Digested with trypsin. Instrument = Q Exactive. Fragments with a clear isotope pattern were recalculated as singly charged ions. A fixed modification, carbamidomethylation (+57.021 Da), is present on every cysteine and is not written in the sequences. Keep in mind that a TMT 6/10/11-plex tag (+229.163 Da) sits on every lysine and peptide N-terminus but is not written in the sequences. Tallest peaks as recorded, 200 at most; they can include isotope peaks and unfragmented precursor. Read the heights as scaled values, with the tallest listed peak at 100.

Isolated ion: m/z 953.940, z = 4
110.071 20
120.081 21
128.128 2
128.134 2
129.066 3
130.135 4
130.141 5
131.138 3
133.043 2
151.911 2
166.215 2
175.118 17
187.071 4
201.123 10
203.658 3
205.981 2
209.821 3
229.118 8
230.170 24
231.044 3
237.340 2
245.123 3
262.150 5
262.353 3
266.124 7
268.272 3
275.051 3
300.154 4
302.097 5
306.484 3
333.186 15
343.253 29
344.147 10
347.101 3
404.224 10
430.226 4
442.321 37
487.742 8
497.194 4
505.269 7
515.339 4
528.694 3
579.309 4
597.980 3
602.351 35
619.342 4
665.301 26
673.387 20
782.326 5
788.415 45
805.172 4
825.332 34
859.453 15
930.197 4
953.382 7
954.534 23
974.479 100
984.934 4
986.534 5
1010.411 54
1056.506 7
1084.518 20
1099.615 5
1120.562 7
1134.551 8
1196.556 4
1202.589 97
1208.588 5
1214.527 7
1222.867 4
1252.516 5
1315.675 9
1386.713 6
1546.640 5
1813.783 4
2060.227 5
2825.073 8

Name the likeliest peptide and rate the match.
IVCADADLDLAVECAHQGVFFNQGQCCTAASR 99%

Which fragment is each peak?
H immonium (110.071), F immonium (120.081), tag reporter (128.128), tag reporter (128.134), tag reporter (130.135), tag reporter (130.141), tag reporter (131.138), C(cam) immonium (133.043), y1 (175.118), int. AD (187.071), int. DL-CO (201.123), int. DL (229.118), intact tag (230.170), y2-NH3 (245.123), y2 (262.150), int. HQ (266.124), int. ADL (300.154), int. DAD (302.097), y3 (333.186), b1 (343.253), int. CAD (347.101), y4 (404.224), b2 (442.321), y9-NH3(2+) (497.194), y5 (505.269), b3 (602.351), y6 (665.301), b4 (673.387), b5 (788.415), y7 (825.332), b6 (859.453), b7 (974.479), y9 (1010.411), b18(2+) (1084.518), b9 (1202.589), y11 (1252.516), b10 (1315.675), b11 (1386.713), y13 (1546.640), y16-NH3 (1813.783)

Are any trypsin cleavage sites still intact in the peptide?
There are none.

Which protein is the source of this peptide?
Retinaldehyde dehydrogenase 3 (ALDH1A3, P47895), residues 288 to 319.

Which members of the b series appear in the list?
b1, b2, b3, b4, b5, b6, b7, b9, b10, b11 and b18.